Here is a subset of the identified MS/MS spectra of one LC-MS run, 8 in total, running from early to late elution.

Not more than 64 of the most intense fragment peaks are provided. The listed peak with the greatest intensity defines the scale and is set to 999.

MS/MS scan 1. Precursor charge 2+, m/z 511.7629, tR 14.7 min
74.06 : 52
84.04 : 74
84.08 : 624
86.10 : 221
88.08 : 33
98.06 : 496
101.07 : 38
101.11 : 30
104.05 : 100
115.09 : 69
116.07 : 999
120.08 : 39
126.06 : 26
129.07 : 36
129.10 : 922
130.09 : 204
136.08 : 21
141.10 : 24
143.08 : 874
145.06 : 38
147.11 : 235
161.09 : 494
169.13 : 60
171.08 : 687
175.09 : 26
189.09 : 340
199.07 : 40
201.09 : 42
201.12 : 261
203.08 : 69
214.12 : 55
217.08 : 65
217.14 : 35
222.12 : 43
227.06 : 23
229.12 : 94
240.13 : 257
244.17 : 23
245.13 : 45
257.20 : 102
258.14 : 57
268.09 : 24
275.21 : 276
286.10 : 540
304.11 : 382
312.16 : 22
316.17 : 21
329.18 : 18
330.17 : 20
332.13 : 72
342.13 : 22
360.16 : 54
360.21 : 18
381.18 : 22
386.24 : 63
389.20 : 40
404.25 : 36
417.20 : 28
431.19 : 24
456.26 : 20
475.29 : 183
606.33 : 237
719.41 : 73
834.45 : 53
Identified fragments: 147.11 -> y(1); 275.21 -> y(2); 404.25 -> y(3); 475.29 -> y(4); 606.33 -> y(5); 719.41 -> y(6); 360.21 -> y(6)++; 189.09 -> b(2); 304.11 -> b(3); 417.20 -> b(4); 129.10 -> y(1)-H2O; 130.09 -> y(1)-NH3; 257.20 -> y(2)-H2O; 386.24 -> y(3)-H2O; 171.08 -> b(2)-H2O; 286.10 -> b(3)-H2O; 161.09 -> a(2); 389.20 -> a(4); 175.09 -> int MA-CO; 199.07 -> int TD-H2O; 201.09 -> int AE; 201.12 -> int DL-CO; 203.08 -> int MA; 217.08 -> int TD; 217.14 -> int LM-CO; 229.12 -> int DL; 240.13 -> int EK-H2O; 245.13 -> int LM; 258.14 -> int EK; 312.16 -> int TDL-H2O; 316.17 -> int LMA; 329.18 -> int AEK; 330.17 -> int TDL; 332.13 -> int MAE; 360.16 -> int DLM; 431.19 -> int DLMA; 74.06 -> imm. T; 84.04 -> imm. E-H2O; 84.08 -> imm. K-NH3; 86.10 -> imm. L/I; 101.11 -> imm. K; 104.05 -> imm. M
Sequences that fit:
  STDLMAEKK | 99%
Formula: C42H75N11O16S | Explained intensity: 70% | Backbone bonds with an ion: 7 of 8 | From protein: Large ribosomal subunit protein uL23 (rplW, A0A0B6ANY5) | Residues the ladder does not order: S1-T2

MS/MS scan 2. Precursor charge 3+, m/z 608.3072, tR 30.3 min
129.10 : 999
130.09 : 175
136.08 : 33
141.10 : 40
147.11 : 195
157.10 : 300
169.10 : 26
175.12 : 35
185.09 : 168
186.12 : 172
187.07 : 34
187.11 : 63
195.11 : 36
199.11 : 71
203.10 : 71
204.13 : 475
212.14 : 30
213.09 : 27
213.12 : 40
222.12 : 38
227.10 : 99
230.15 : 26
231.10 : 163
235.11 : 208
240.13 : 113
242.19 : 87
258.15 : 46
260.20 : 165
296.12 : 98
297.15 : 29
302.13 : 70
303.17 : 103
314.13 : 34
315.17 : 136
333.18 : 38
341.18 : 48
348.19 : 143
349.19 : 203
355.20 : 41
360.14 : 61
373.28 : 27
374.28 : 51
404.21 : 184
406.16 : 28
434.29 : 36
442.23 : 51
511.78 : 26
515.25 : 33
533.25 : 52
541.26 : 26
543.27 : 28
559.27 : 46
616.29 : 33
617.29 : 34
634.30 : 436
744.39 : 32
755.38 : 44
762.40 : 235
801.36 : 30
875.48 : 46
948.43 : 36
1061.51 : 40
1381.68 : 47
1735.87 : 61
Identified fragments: 147.11 -> y(1); 204.13 -> y(2); 333.18 -> y(3); 404.21 -> y(4); 533.25 -> y(5); 634.30 -> y(6); 762.40 -> y(7); 875.48 -> y(8); 511.78 -> y(9)++; 1381.68 -> y(12); 1735.87 -> y(15); 185.09 -> b(2); 314.13 -> b(3); 442.23 -> b(4); 543.27 -> b(5); 801.36 -> b(7); 948.43 -> b(8); 1061.51 -> b(9); 129.10 -> y(1)-H2O; 130.09 -> y(1)-NH3; 186.12 -> y(2)-H2O; 187.11 -> y(2)-NH3; 315.17 -> y(3)-H2O; 515.25 -> y(5)-H2O; 616.29 -> y(6)-H2O; 744.39 -> y(7)-H2O; 296.12 -> b(3)-H2O; 157.10 -> a(2); 187.07 -> int EG; 199.11 -> int PE-CO; 203.10 -> int TE-CO; 212.14 -> int KT-H2O; 213.09 -> int TE-H2O; 227.10 -> int PE; 230.15 -> int KT; 231.10 -> int TE; 240.13 -> int EK-H2O; 242.19 -> int LK; 258.15 -> int EK; 302.13 -> int TEA; 355.20 -> int PEK; 360.14 -> int TEE; 406.16 -> int EEF
Sequences that fit:
  SPEKTEEFLKTEAEGK | 99%
Formula: C79H127N19O30 | Explained intensity: 79% | Backbone bonds with an ion: 14 of 15 | From protein: 6-phosphogluconate dehydrogenase, decarboxylating (gnd, A0A0B6AER6) | Residues the ladder does not order: none

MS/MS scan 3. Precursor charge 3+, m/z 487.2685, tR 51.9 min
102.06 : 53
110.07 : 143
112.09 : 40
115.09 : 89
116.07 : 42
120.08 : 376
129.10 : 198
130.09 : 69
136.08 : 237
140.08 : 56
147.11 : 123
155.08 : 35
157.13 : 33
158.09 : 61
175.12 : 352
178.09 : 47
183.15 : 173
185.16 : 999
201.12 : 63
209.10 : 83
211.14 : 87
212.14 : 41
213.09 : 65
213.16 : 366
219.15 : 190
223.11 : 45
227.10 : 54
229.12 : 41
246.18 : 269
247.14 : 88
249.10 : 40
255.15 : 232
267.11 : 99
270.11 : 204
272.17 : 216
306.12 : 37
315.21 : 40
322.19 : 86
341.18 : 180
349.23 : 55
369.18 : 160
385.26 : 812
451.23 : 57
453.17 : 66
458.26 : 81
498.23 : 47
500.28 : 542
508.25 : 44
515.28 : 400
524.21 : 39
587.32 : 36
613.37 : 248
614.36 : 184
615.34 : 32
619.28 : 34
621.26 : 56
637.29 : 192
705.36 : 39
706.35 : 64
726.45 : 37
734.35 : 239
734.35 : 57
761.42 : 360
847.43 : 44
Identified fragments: 175.12 -> y(1); 272.17 -> y(2); 385.26 -> y(3); 500.28 -> y(4); 613.37 -> y(5); 726.45 -> y(6); 322.19 -> b(3); 451.23 -> b(4); 508.25 -> b(5); 637.29 -> b(6); 734.35 -> b(7); 847.43 -> b(8); 158.09 -> y(1)-NH3; 255.15 -> y(2)-NH3; 619.28 -> b(6)-H2O; 157.13 -> a(2); 706.35 -> a(7); 453.17 -> int HEGE; 102.06 -> imm. E; 110.07 -> imm. H; 112.09 -> imm. R-NH3
Sequences that fit:
  LAHEGEPLIDLPR | 99%
Formula: C65H106N18O20 | Explained intensity: 38% | Backbone bonds with an ion: 10 of 12 | From protein: tRNA N6-adenosine threonylcarbamoyltransferase (tsaD, A0A0B6AVH9) | Residues the ladder does not order: L1-H3

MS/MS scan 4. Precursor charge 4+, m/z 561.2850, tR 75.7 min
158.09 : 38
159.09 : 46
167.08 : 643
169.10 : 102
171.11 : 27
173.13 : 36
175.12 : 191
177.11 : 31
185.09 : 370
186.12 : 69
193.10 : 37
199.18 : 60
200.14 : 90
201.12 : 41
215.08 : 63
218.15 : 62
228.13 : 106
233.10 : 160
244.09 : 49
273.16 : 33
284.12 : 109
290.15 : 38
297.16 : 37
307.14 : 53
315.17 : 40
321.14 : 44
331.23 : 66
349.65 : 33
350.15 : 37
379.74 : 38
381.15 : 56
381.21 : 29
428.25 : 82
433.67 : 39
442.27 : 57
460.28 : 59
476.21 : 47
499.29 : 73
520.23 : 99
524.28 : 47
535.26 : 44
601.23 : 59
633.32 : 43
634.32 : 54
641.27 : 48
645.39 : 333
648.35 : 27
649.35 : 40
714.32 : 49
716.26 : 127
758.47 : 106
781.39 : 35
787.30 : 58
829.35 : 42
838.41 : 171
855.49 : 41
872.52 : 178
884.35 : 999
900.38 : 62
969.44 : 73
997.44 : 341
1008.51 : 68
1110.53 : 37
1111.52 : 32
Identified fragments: 218.15 -> y(2); 331.23 -> y(3); 460.28 -> y(4); 645.39 -> y(6); 758.47 -> y(7); 379.74 -> y(7)++; 872.52 -> y(8); 601.23 -> b(6); 200.14 -> y(2)-H2O; 201.12 -> y(2)-NH3; 442.27 -> y(4)-H2O; 855.49 -> y(8)-NH3; 428.25 -> y(8)-NH3++; 233.10 -> a(2); 244.09 -> int ADG; 284.12 -> int PAD; 297.16 -> int GKE-H2O; 315.17 -> int GKE; 381.15 -> int HGAD; 641.27 -> int PADGYH
Sequences that fit:
  EMPADGYHGADIINIGKELAK | 90%
Formula: C98H156N26O32S | Explained intensity: 27% | Backbone bonds with an ion: 7 of 20 | From protein: Arginine--tRNA ligase (argS, A0A0B6AMU3) | Residues the ladder does not order: E1-G6, Y7-I13, G16-K17, A20-K21

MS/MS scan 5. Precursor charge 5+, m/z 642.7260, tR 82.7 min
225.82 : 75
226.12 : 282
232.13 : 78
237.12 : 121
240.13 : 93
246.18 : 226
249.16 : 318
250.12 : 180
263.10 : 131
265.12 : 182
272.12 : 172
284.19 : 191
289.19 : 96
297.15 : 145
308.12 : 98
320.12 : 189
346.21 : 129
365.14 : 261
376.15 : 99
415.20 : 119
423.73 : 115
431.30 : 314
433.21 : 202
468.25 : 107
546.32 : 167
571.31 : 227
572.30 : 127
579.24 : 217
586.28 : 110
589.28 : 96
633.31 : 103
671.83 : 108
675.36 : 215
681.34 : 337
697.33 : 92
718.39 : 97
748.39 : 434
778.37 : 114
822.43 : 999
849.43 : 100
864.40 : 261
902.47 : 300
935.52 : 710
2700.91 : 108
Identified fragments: 246.18 -> y(2); 431.30 -> y(4); 546.32 -> y(5); 675.36 -> y(6); 822.43 -> y(7); 935.52 -> y(8); 849.43 -> y(15)++; 579.24 -> b(5); 297.15 -> int PQA; 365.14 -> int SNY
Sequences that fit:
  DVSNYIAETYEVKHESPQALLFEDGKVK | 90%
Formula: C144H221N35O48 | Explained intensity: 38% | Backbone bonds with an ion: 8 of 27 | From protein: Bacillithiol system redox-active protein YtxJ (BG04_1810, A0A0B6A8H6) | Residues the ladder does not order: D1-Y5, I6-K13, H14-L20, G25-K26, V27-K28

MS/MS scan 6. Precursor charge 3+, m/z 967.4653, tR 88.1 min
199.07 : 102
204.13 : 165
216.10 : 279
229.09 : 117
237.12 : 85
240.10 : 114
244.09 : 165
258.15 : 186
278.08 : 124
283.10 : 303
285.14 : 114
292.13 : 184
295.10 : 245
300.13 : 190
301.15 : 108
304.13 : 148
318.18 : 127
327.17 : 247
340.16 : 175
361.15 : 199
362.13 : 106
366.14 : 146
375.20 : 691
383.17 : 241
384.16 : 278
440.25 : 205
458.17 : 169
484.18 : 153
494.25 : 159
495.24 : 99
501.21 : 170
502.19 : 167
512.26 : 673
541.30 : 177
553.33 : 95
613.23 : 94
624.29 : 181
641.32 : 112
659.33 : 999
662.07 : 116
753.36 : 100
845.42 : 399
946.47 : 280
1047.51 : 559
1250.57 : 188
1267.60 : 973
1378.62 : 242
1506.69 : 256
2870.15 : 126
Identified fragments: 204.13 -> y(2); 318.18 -> y(3); 375.20 -> y(4); 512.26 -> y(5); 659.33 -> y(6); 845.42 -> y(8); 946.47 -> y(9); 1047.51 -> y(10); 1267.60 -> y(12); 300.13 -> b(3); 301.15 -> y(3)-NH3; 1250.57 -> y(12)-NH3; 1378.62 -> y(13)-NH3; 1506.69 -> y(14)-NH3; 753.36 -> y(14)-H2O++; 283.10 -> b(3)-NH3; 383.17 -> b(4)-H2O; 384.16 -> b(4)-NH3; 216.10 -> int NT; 229.09 -> int NN; 244.09 -> int DQ; 258.15 -> int LSG; 285.14 -> int FH; 292.13 -> int YQ
Sequences that fit:
  ANNTYQSLSGILDQQGYTTSVFHGNGK | 90%
Formula: C125H190N36O44 | Explained intensity: 68% | Backbone bonds with an ion: 10 of 26 | From protein: Sulfatase family protein (BG04_4326, A0A0B6AP28) | Residues the ladder does not order: A1-N3, T4-Q15, G16-Y17, S20-V21, G26-K27

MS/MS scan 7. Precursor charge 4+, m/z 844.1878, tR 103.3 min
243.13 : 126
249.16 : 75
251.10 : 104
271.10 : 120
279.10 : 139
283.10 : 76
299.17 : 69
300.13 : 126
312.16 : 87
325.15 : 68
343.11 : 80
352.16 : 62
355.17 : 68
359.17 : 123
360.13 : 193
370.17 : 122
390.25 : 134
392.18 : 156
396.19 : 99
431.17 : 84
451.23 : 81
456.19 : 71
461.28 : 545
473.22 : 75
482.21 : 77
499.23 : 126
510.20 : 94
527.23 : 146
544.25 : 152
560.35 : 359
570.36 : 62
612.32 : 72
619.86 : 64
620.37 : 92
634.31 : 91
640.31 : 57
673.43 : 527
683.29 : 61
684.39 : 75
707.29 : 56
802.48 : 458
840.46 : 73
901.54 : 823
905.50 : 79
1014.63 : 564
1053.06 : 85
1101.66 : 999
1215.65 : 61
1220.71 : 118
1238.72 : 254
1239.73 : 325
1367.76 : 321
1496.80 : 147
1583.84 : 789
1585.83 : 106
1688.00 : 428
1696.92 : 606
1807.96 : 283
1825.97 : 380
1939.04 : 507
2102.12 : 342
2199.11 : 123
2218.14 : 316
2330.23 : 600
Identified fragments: 390.25 -> y(3); 461.28 -> y(4); 560.35 -> y(5); 673.43 -> y(6); 802.48 -> y(7); 901.54 -> y(8); 1014.63 -> y(9); 1101.66 -> y(10); 1238.72 -> y(11); 619.86 -> y(11)++; 1367.76 -> y(12); 684.39 -> y(12)++; 1496.80 -> y(13); 1583.84 -> y(14); 1696.92 -> y(15); 1825.97 -> y(16); 1939.04 -> y(17); 2102.12 -> y(18); 2330.23 -> y(20); 299.17 -> b(3); 544.25 -> b(5); 1220.71 -> y(11)-H2O; 840.46 -> y(15)-NH3++; 1807.96 -> y(16)-H2O; 2199.11 -> y(19)-H2O; 396.19 -> b(4)-NH3; 527.23 -> b(5)-NH3; 640.31 -> b(6)-NH3; 243.13 -> int LE; 251.10 -> int DY-CO; 279.10 -> int DY; 300.13 -> int ANN; 359.17 -> int NMI; 360.13 -> int NNM; 392.18 -> int LDY; 431.17 -> int ANNM; 1239.73 -> y(11) isotope
Sequences that fit:
  IANNMISNSVLDYLELSEEHSIVELVASKR | 99%
Formula: C146H241N39O50S | Explained intensity: 80% | Backbone bonds with an ion: 19 of 29 | From protein: UDP-glucose/GDP-mannose dehydrogenase family, NAD binding domain protein (BG04_3633, A0A0B6A8D8) | Residues the ladder does not order: I1-N3, N4-M5, I6-V10, L11-D12, S28-R30

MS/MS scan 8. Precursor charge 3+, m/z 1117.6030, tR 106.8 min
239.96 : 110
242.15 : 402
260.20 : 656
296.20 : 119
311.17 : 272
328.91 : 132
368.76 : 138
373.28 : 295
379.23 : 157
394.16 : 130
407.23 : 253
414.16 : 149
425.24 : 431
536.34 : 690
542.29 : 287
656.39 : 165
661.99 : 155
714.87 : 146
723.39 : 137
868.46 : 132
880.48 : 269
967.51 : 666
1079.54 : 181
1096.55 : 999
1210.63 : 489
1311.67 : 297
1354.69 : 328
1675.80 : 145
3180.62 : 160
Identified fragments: 260.20 -> y(2); 373.28 -> y(3); 536.34 -> y(4); 880.48 -> y(7); 967.51 -> y(8); 1096.55 -> y(9); 242.15 -> b(2); 656.39 -> b(6); 311.17 -> b(3)-H2O; 425.24 -> b(4)-NH3; 1354.69 -> b(12)-NH3; 394.16 -> int TEY
Sequences that fit:
  QLSLLTTEQKNDALLTIASTLESNTEYILK | 90%
Formula: C147H248N36O52 | Explained intensity: 62% | Backbone bonds with an ion: 8 of 29 | From protein: Gamma-glutamyl phosphate reductase (proA, A0A0B6AKC6) | Residues the ladder does not order: Q1-L2, S3-T6, T7-L21, N24-E26, L29-K30

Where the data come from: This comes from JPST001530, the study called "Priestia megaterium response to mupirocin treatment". The sample was sourced from Priestia megaterium NBRC 15308 = ATCC 14581. Sample conditions: strain: NBRC 15308 (ATCC 14581). Enzyme: trypsin. MS instrument: Q Exactive.